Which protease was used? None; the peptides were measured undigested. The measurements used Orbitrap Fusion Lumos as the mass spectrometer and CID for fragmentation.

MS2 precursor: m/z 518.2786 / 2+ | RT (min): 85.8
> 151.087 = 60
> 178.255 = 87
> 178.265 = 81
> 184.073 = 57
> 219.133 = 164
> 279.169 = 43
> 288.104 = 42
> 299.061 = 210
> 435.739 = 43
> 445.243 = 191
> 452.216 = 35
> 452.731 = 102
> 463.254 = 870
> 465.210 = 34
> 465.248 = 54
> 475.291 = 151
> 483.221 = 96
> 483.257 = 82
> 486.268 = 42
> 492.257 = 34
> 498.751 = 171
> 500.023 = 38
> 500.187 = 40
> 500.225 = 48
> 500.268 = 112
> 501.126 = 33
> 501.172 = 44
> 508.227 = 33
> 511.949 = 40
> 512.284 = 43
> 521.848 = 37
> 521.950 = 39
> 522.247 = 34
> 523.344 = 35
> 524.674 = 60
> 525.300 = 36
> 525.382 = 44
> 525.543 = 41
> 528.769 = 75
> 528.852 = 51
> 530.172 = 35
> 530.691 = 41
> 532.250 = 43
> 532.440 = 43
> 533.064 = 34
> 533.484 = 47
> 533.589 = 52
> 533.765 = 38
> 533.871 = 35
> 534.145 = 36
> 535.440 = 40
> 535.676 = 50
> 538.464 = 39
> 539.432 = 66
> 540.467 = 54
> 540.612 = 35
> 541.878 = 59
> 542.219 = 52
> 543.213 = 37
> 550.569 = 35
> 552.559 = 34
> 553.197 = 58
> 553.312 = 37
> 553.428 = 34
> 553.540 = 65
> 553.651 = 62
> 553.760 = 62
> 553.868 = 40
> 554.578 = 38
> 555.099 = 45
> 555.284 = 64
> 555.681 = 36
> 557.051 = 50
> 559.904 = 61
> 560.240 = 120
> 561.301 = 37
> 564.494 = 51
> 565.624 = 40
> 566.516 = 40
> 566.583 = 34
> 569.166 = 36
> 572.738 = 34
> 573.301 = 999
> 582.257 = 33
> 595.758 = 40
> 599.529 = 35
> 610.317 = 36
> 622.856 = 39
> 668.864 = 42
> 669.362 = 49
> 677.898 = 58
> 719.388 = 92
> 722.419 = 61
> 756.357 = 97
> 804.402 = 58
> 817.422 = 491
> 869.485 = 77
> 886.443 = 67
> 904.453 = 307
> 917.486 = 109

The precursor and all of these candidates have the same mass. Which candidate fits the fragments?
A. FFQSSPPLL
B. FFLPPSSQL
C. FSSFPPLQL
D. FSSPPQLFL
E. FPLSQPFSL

E; FPLSQPFSL.

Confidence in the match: 0.90
What each peak is: {"y2": 219.133, "b4": 445.243, "y4": 463.254, "b5": 573.301, "b7": 817.422, "b8-H2O": 886.443, "b8": 904.453}